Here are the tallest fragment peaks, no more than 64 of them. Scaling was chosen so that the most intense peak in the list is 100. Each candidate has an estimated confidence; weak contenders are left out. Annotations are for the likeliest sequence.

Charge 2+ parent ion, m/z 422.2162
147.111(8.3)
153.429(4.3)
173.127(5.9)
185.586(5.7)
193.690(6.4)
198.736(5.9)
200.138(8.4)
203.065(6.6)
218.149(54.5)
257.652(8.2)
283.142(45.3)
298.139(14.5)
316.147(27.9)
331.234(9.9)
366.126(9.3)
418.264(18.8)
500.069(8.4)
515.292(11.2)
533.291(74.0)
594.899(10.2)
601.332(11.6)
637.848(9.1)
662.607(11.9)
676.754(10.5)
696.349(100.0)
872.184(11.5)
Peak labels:
* 147.111 = y1 +K
* 218.149 = y2 +A
* 331.234 = y3 +I
* 418.264 = y4 +S
* 533.291 = y5 +D
* 696.349 = y6 +Y
* 200.138 = y2-H2O
* 283.142 = a2
* 203.065 = int DS
* 298.139 = int DSI-H2O
* 316.147 = int DSI
* 366.126 = int YDS
Rank 1: FYDSIAK, almost certain, 99%
Modifications: none; Molecular formula: C40H58N8O12; Backbone bonds with an ion: 6 of 6; Observed mass: 842.418 Da; Order not shown by the fragments: none

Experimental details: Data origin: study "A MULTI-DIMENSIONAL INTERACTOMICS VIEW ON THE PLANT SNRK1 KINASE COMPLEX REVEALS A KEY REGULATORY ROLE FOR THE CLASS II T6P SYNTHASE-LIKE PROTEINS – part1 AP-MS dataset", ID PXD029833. Organism(s): Arabidopsis thaliana. Protein cleavage by trypsin.